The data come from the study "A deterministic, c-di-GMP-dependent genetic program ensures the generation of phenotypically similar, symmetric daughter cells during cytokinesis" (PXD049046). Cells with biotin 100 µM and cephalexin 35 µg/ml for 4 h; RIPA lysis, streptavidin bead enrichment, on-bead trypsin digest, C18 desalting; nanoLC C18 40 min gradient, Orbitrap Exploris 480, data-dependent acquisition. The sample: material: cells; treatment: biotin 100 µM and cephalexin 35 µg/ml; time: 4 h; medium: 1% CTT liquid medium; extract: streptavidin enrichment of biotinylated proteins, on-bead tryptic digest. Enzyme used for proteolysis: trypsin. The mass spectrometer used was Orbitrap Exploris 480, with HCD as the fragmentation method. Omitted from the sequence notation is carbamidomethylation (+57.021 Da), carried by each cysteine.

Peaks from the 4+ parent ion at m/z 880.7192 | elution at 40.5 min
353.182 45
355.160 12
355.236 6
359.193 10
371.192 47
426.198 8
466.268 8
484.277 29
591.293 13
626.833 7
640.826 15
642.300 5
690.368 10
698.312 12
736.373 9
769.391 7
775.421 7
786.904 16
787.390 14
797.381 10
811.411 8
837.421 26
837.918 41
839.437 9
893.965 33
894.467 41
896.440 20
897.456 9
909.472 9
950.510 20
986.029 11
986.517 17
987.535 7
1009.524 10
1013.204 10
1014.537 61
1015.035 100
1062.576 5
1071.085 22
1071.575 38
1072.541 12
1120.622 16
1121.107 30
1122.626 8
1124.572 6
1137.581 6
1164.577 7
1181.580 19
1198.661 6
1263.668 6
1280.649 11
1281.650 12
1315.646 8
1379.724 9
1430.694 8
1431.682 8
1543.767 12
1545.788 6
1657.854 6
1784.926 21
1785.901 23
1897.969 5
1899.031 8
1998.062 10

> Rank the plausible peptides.
ELQLPEQASQGVVLGALLTTRPQVMECLVDPK
Estimated probability: 0.99

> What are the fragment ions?
y18++ M+1 1015.035; y18++ 1014.537; b3 371.192; b3-H2O 353.182; y14++ M+1 837.918; y15++ M+1 894.467; y15++ 893.965; b4 484.277; y14++ 837.421; y19++ 1071.085; y16++ 950.510; b11 1181.580; y13++ 786.904; y20++ 1120.622; internal PEQ 355.160; b12 M+1 1281.650; y17++ 986.029; b12 1280.649; y3 359.193; y12++ 736.373; b13 1379.724; b8 909.472; y11 1315.646; internal PEQA 426.198; b4-H2O 466.268; b10 1124.572; y22++ 1198.661; internal LQL 355.236; y19-NH3++ 1062.576

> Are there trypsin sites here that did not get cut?
The peptide contains none.

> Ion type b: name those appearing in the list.
b3, b4, b8, b10, b11, b12 and b13.

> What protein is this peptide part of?
Lipoprotein (BHS09_24595, A0AAE6G3C7), residues 53 to 84; number of other genes with the same peptide: 1.

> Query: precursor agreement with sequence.
Theory gives m/z 880.7192; the error is then 0.0 ppm.